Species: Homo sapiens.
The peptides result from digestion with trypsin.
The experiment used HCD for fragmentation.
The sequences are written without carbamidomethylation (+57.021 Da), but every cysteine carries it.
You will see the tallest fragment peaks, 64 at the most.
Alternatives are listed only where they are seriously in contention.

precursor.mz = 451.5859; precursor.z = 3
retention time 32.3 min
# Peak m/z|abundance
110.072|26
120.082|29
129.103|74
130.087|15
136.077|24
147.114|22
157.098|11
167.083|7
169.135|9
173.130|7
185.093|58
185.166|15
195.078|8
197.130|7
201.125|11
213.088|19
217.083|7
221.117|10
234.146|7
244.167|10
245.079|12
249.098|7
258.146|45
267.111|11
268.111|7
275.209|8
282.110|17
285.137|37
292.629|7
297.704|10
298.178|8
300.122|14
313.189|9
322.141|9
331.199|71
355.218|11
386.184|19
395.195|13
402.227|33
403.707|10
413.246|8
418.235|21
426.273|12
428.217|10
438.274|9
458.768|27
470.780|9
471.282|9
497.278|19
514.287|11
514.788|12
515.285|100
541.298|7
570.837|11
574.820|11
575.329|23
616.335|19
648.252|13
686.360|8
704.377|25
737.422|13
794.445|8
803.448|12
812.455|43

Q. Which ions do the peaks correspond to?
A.
147.114 → y1
234.146 → y2
331.199 → y3
418.235 → y4
515.285 → y5
258.146 → y5^2
616.335 → y6
812.455 → y8
470.780 → y9^2
570.837 → y11^2
413.246 → y12^3
213.088 → b2
300.122 → b3
541.298 → b5
737.422 → b7
129.103 → y1-H2O
130.087 → y1-NH3
313.189 → y3-H2O
157.098 → y3-H2O^2
497.278 → y5-H2O
794.445 → y8-H2O
195.078 → b2-H2O
282.110 → b3-H2O
395.195 → b4-H2O
185.093 → a2
169.135 → internal PV-CO
173.130 → internal SI-CO
197.130 → internal PV
201.125 → internal SI
298.178 → internal PSI
426.273 → internal PSIK
471.282 → y9^2 iso1

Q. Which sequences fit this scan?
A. DPSIKPVTPSPSK
Conf.: near certain